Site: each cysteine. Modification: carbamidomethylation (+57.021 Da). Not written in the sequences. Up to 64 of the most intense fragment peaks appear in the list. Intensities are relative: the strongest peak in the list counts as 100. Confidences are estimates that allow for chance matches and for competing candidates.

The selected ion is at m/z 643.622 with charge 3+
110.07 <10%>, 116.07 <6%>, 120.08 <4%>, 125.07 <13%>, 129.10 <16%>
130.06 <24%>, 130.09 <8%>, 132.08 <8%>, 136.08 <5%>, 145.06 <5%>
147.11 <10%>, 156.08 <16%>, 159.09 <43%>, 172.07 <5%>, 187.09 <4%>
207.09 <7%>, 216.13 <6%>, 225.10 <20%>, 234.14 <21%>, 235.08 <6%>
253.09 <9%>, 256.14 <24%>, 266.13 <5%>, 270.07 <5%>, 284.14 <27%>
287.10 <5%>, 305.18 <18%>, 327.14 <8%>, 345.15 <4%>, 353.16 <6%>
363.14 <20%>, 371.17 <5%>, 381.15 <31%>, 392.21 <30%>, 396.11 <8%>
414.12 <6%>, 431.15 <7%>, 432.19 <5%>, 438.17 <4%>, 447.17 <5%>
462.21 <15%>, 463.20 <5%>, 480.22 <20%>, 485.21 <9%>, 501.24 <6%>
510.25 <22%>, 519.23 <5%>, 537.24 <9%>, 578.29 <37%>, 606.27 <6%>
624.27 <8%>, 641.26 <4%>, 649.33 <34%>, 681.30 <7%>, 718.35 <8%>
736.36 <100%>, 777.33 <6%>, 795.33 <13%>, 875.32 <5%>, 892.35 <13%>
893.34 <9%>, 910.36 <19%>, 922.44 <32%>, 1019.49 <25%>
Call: N[Deamidated]HQVGSGNDPWSAWSASK
Estimated probability: 98%
Mods: deamidation on N1 | Share of listed intensity explained: 84% | Bond coverage: 16 of 17 | Organism: Homo sapiens | Order taken from the database: N1-H2
Annotated peaks: y(1) at 147.11, y(2) at 234.14, y(3) at 305.18, y(4) at 392.21, y(5) at 578.29, y(6) at 649.33, y(7) at 736.36, y(8) at 922.44, y(9) at 1019.49, y(9)(2+) at 510.25, b(2) at 253.09, b(3) at 381.15, b(4) at 480.22, b(5) at 537.24, b(6) at 624.27, b(7) at 681.30, b(8) at 795.33, b(9) at 910.36, y(1)-H2O at 129.10, y(1)-NH3 at 130.09, y(2)-H2O at 216.13, y(7)-H2O at 718.35, y(9)-H2O(2+) at 501.24, b(2)-H2O at 235.08, b(3)-H2O at 363.14, b(4)-H2O at 462.21, b(5)-H2O at 519.23, b(6)-H2O at 606.27, b(8)-H2O at 777.33, b(9)-H2O at 892.35, b(9)-NH3 at 893.34, b(9)-NH3(2+) at 447.17, a(2) at 225.10, a(3) at 353.16, int. GS at 145.06, int. GN at 172.07, int. PW-CO at 256.14, int. HQ at 266.13, int. PW at 284.14, int. GND at 287.10, int. WSA-H2O at 327.14, int. WSA at 345.15, int. PWS at 371.17, int. SAWS at 432.19, immonium H at 110.07, immonium W at 159.09

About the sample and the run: Derived from Homo sapiens. Precursors were fragmented using HCD.